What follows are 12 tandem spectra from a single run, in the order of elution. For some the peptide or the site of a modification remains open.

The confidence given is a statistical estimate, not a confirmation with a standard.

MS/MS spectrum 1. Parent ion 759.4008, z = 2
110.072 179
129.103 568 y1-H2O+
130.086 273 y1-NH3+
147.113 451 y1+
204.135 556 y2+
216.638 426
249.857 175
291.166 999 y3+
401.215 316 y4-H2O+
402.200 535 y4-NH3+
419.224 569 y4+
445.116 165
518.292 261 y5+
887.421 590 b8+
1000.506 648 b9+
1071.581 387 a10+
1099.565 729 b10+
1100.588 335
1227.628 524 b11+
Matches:
1. REVATNSELVQSGK | fairly confident
Formula: C62H108N20O24
Monoisotopic mass: 1516.7845 Da
Explained intensity: 85%
Measured neutral mass: 1516.787 Da
Peptide ends: one end was not made by the enzyme
Stretches of unproven order: R1-E8

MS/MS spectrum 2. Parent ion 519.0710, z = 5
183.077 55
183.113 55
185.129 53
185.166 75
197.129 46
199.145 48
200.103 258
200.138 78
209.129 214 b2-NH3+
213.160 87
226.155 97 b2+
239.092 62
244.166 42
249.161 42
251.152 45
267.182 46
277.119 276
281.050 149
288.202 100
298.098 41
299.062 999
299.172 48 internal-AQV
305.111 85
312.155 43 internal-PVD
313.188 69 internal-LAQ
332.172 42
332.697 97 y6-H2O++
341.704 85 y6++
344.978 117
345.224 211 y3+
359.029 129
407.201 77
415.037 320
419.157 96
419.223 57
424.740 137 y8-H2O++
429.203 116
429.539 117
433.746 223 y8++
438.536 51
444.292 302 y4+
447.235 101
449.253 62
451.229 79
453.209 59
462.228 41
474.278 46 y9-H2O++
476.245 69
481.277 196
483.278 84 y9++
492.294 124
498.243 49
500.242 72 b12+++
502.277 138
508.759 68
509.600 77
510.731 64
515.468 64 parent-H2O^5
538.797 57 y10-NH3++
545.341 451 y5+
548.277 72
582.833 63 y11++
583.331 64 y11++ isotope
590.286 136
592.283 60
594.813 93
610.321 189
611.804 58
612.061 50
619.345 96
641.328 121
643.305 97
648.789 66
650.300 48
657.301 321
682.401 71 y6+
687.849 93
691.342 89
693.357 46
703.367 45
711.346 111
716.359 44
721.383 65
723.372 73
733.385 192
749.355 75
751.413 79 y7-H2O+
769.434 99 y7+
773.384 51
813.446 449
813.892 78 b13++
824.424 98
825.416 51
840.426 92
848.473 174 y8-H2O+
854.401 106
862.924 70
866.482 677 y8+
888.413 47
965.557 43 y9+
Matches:
1. KPVDEYK(me3)DC(cam)HLAQVPSHTVVAR | doubtful
Measured neutral mass: 2590.319 Da

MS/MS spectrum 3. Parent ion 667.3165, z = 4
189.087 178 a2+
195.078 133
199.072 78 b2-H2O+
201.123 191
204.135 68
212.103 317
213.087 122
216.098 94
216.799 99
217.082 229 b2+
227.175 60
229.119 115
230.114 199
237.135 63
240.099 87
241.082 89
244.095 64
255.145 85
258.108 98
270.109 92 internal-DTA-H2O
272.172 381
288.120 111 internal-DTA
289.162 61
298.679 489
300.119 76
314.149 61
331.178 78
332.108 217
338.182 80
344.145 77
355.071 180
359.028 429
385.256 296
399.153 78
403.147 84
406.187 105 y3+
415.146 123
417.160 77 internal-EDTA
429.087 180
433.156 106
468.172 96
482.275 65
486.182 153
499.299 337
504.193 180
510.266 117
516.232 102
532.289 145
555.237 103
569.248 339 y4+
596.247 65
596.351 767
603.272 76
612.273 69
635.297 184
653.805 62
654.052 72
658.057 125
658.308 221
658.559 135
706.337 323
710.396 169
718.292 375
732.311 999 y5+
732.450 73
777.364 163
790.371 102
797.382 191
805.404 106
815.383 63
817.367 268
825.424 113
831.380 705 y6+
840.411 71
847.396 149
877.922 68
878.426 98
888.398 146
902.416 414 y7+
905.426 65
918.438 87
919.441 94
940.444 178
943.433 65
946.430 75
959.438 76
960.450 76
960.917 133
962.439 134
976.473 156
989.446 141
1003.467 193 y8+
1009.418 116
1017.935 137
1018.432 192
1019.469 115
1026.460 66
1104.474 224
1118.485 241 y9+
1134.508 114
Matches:
1. N(deam)TLYLNMNSLRPEDTAVYYC(cam)AR selected as M+1 | tentative
2. NTLYLN(deam)MNSLRPEDTAVYYC(cam)AR selected as M+1 | doubtful
3. NTLYLNMN(deam)SLRPEDTAVYYC(cam)AR selected as M+1 | doubtful
Measured neutral mass: 2665.237 Da (M+1 peak)

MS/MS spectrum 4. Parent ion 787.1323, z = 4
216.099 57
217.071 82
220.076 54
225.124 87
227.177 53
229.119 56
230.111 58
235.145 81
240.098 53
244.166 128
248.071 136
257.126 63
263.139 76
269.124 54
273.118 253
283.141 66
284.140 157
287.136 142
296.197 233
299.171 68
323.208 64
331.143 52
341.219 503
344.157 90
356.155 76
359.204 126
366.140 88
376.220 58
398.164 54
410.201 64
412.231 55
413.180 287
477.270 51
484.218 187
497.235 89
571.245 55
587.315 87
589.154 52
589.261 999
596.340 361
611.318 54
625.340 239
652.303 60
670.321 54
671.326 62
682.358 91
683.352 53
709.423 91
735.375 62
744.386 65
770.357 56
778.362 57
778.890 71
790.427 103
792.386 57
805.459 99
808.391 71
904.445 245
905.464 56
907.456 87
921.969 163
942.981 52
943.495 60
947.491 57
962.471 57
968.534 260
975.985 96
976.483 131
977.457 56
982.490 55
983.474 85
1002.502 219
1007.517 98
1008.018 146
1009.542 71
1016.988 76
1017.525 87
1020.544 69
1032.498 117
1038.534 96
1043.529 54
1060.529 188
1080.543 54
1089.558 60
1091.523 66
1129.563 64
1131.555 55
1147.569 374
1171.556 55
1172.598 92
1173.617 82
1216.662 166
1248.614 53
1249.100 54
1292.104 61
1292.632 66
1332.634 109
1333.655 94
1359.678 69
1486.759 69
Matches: unassigned
Measured neutral mass: 3144.500 Da

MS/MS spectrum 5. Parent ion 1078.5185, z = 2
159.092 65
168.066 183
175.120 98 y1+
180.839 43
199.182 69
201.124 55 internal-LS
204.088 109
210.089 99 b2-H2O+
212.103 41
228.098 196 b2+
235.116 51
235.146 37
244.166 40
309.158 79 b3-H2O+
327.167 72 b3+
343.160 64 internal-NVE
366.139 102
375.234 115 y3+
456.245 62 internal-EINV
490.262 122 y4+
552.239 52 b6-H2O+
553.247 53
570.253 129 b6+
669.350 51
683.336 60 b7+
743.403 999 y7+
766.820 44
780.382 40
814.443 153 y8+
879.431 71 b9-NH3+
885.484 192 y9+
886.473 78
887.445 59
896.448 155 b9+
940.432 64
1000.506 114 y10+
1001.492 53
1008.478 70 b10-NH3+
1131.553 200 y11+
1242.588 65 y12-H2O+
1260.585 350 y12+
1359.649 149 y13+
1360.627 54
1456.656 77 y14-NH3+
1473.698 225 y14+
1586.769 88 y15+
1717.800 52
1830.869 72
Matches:
1. (ac)-GQVGGEINVEMDAAPGVDLSR | leaning
Measured neutral mass: 2155.022 Da

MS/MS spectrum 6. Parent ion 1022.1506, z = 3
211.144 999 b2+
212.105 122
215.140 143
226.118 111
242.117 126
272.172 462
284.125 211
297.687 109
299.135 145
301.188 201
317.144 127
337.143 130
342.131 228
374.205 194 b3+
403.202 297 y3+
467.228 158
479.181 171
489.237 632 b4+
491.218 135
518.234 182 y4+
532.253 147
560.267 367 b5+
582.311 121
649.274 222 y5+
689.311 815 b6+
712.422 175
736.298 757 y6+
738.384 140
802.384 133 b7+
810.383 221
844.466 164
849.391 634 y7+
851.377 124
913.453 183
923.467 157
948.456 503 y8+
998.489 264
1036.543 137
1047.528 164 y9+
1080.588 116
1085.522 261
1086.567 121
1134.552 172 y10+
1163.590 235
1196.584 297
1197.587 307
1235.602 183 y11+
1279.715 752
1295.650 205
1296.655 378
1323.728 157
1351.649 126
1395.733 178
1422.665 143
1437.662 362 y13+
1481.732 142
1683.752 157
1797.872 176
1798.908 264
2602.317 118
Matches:
1. (+26)-ALYDAELSQMQTHISDTSVVLSMDNNR | fairly confident
Monoisotopic mass: 3063.4277 Da
Explained intensity: 44%
Measured neutral mass: 3063.430 Da
Stretches of unproven order: A1-L2, S8-I14, S15-D16, N25-R27

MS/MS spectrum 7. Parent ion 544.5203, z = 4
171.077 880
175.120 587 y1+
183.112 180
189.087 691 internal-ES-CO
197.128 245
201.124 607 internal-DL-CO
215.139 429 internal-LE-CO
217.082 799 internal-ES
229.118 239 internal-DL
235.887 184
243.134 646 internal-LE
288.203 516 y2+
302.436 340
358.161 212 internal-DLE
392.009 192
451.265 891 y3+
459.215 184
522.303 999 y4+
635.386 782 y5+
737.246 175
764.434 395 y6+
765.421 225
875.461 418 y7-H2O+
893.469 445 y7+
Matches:
1. SDLEMQIESFTEELAYLR selected as M+1 | fairly confident
Formula: C95H148N22O34S
Monoisotopic mass: 2173.0249 Da
Explained intensity: 77%
Measured neutral mass: 2174.052 Da (M+1 peak)
Stretches of unproven order: S1-T11

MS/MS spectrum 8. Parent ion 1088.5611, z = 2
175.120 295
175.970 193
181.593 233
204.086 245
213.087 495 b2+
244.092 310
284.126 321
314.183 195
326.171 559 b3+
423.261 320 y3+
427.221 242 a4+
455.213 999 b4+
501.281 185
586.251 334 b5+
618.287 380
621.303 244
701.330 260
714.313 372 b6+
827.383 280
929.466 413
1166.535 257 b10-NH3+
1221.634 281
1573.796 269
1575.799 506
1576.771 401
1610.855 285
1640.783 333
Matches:
1. (+26)-ADLEMQIENLKEELAYLK | tentative
Measured neutral mass: 2175.108 Da

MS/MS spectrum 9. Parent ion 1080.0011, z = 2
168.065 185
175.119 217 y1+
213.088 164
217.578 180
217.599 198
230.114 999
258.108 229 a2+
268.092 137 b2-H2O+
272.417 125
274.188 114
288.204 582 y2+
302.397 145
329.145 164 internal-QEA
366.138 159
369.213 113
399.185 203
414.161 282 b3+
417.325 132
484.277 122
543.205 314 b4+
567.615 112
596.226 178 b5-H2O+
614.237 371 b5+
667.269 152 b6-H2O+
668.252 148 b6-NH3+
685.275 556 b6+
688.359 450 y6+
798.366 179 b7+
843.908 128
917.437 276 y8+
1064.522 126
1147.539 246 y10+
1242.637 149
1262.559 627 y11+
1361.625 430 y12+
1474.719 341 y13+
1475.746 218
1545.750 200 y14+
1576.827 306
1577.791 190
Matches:
1. (ac)-DQQEAALVDMVNDGVEDLR | tentative
Measured neutral mass: 2157.988 Da

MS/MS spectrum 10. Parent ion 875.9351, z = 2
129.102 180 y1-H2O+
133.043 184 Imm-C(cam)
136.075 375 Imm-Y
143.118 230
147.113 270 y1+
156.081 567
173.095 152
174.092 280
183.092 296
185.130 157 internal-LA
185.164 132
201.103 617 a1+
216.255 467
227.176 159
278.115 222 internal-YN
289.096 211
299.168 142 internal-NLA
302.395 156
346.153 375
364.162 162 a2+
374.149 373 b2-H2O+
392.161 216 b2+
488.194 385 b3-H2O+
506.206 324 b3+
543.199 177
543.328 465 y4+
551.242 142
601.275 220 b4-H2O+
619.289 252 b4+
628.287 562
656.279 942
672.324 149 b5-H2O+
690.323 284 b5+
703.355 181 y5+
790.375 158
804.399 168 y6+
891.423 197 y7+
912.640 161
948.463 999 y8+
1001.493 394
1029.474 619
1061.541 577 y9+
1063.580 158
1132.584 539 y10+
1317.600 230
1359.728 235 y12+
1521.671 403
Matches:
1. (ac)-WYNLAIGSTC(cam)PWLK | fairly confident
Formula: C83H119N19O21S
Monoisotopic mass: 1749.8549 Da
Explained intensity: 53%
Measured neutral mass: 1749.856 Da
Stretches of unproven order: W1-Y2, P11-L13

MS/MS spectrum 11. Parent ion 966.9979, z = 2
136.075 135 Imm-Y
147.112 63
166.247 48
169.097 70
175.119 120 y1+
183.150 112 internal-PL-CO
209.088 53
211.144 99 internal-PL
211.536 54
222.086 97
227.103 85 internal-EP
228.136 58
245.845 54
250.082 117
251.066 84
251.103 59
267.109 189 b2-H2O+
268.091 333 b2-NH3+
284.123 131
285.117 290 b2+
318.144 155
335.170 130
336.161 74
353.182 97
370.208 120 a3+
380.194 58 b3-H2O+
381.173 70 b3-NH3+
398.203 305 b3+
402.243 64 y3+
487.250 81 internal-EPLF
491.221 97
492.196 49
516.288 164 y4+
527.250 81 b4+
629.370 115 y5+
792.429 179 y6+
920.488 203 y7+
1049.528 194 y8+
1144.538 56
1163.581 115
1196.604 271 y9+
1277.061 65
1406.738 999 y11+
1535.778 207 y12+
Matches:
1. (ac)-QNLEPLFEQYINNLR | leaning
Measured neutral mass: 1931.981 Da

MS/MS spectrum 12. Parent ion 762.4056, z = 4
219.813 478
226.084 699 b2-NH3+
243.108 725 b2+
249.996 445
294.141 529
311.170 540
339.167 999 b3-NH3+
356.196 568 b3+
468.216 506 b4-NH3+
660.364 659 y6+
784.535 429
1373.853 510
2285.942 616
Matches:
1. QNLEPLFEQYINNLRRQLDSIVGER selected as M+2 | tentative
Measured neutral mass: 3045.593 Da (M+2 peak)

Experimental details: Material from Homo sapiens was analysed. Sample conditions: material: wound fluid; clinical group: fingertip amputation wound; treatment: silicone finger cap. Protease used: trypsin. Spectrometer: Q Exactive HF.